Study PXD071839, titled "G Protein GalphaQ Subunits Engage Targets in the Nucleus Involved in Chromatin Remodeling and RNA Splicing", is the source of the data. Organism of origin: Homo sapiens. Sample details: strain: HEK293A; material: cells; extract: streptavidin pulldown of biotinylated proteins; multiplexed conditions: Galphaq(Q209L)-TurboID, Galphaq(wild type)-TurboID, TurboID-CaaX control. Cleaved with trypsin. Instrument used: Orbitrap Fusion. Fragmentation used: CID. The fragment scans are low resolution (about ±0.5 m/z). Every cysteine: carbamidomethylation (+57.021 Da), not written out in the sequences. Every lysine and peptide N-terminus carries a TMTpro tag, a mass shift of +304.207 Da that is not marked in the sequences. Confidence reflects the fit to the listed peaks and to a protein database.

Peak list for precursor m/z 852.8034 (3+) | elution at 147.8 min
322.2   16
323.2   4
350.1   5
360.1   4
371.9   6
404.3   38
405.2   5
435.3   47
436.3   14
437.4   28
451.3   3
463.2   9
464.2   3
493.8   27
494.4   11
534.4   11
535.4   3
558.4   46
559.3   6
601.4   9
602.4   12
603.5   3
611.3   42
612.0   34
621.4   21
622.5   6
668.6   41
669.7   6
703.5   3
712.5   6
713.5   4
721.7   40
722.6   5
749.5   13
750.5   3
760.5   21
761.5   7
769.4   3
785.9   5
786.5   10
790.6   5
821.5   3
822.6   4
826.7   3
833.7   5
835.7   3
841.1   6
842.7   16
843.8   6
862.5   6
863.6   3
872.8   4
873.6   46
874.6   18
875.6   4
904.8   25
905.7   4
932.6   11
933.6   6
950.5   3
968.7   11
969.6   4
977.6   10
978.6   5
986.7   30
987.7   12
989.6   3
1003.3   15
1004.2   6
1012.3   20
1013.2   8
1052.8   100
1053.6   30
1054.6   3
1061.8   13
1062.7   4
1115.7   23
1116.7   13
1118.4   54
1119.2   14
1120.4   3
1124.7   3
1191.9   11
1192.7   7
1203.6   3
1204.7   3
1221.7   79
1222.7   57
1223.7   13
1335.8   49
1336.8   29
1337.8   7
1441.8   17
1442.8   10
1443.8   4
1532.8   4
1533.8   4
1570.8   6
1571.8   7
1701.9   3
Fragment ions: no assignments
Top hit: no confident match
Precursor neutral mass: 2555.388 Da